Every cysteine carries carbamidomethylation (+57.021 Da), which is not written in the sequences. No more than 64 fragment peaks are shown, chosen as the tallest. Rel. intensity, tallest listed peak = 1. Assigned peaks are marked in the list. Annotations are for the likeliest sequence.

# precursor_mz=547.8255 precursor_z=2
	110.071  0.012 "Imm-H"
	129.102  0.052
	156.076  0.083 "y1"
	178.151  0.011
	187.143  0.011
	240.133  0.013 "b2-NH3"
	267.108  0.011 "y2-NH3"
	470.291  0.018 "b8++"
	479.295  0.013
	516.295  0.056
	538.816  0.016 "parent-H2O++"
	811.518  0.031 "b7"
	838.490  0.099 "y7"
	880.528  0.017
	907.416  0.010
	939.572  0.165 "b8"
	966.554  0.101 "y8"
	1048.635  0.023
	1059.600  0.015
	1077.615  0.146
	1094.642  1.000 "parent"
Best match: KQATRILQH
Confidence in the match: 0.99
Modified residues: none
Calculated monoisotopic mass: 1093.6356 Da
From protein: Uncharacterized protein C5orf34 (C5orf34, Q96MH7)
Protein positions: 411-419
Protein's organism: Homo sapiens
Measured neutral mass: 1093.636 Da

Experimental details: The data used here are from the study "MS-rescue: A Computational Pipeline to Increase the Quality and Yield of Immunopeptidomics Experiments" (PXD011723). Organism: Homo sapiens. Sample details: strain: Jurkat; material: cells; health: T-cell acute lymphoblastic leukemia; treatment: lysis with sodium deoxycholate; dose: 0.25% (w/v); extract: HLA class I immunoprecipitation (W6/32); fraction: pooled even fractions. Protease digestion: not performed. Which instrument? Orbitrap Fusion Lumos.